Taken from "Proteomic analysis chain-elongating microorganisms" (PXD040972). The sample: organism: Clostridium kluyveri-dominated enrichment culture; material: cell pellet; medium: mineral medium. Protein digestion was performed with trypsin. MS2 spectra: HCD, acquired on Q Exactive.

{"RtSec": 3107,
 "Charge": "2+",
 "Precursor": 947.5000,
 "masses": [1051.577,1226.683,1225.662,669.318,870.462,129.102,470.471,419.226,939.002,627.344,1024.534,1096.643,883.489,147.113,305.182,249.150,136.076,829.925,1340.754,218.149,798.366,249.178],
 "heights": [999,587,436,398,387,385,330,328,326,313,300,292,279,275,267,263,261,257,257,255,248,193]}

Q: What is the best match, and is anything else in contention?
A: IVREEKDLLESYNSAK
Confidence: confident
Not ruled out: none

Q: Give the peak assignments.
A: 147.113: y_1 | 218.149: y_2 | 305.182: y_3 | 419.226: y_4 | 669.318: y_6 | 798.366: y_7 | 1024.534: y_9 | 627.344: b_5 | 870.462: b_7 | 1096.643: b_9 | 1225.662: b_10 | 129.102: y_1-H2O | 829.925: b_14-H2O++ | 939.002: prec-NH3++ | 136.076: Imm-Y

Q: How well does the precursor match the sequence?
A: Referenced to the computed m/z of 947.4995, the error is +0.6 ppm.